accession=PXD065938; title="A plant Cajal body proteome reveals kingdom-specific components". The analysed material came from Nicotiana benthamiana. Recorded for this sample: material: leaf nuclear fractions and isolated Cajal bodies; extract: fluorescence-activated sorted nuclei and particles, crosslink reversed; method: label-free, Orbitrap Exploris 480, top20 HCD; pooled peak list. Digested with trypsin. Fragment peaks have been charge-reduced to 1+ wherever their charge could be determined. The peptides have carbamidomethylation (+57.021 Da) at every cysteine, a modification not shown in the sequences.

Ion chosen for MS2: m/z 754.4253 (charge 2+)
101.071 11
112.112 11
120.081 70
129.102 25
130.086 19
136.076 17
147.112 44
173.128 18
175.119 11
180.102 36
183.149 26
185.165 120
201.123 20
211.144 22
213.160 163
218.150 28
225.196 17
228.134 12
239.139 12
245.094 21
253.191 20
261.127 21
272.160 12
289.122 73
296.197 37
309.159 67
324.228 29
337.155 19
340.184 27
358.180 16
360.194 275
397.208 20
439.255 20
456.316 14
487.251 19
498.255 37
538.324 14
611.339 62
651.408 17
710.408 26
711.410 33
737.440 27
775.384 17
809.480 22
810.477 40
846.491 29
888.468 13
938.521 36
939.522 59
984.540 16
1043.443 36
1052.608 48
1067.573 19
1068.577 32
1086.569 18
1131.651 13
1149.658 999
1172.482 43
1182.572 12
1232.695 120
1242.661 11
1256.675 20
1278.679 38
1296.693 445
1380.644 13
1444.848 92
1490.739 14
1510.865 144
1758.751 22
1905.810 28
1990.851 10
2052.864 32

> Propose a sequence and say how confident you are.
VIM[Oxidation]PLEVVLTSYK
Confidence: confident, 99%

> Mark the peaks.
- 129.10: y1-H2O
- 130.09: y1-NH3
- 136.08: Y immonium
- 147.11: y1
- 185.17: a2
- 213.16: b2
- 296.20: b3-CH4SO
- 340.18: internal PLE
- 358.18: internal IM[Oxidation]P
- 360.19: b3
- 397.21: y3
- 439.26: internal PLEV
- 498.26: y4
- 538.32: internal PLEVV
- 611.34: y5
- 651.41: internal PLEVVL
- 710.41: y6
- 809.48: y7
- 938.52: y8

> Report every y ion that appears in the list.
y1, y3, y4, y5, y6, y7 and y8.

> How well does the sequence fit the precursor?
Calc. m/z 754.4257, error -0.5 ppm.

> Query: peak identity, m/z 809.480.
The signal at m/z 809.480 corresponds to y7, namely the last 7 residues (VVLTSYK), charge 1+.

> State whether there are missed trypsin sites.
Missed cleavages: none.